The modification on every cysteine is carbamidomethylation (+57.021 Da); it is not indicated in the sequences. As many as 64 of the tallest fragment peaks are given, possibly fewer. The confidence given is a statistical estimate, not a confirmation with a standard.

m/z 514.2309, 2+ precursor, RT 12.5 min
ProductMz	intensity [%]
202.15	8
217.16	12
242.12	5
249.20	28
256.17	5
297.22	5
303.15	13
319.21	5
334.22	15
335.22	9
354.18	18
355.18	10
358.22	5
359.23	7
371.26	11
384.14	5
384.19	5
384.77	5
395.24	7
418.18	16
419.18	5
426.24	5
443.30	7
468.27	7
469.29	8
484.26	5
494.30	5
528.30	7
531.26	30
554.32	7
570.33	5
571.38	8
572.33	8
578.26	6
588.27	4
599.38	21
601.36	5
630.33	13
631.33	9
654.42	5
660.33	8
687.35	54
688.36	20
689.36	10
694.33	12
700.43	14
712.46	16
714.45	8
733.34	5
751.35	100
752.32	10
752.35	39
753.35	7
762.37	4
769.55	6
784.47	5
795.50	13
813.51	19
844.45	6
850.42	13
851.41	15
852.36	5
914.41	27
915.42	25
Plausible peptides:
1) IYGYIDM[+15.9949]H (almost certain, 99%)
Modifications: oxidation on M7; Formula: C47H66N10O14S; Calculated monoisotopic mass: 1026.4481 Da; Intensity explained: 34%; Bond coverage: 6 of 7; Taxon: Saccharomyces cerevisiae; Precursor neutral mass: 1026.447 Da; Peptide ends: one end was not made by the enzyme; Residues the ladder does not order: M7-H8
Annotation: a2 = 249.20, y2 = 303.15, b3 = 334.22, y3 = 418.18, y3 iso1 = 419.18, a4 = 469.29, y4 = 531.26, y5 = 694.33, y6-18 = 733.34, y6 = 751.35, y6 iso1 = 752.32, a7 = 844.45, y7 = 914.41

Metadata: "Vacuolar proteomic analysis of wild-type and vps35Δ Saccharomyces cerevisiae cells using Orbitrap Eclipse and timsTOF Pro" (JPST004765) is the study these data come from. organism=Saccharomyces cerevisiae. Digestion: trypsin. Fragments were measured at unit resolution, so match them within 0.5 m/z.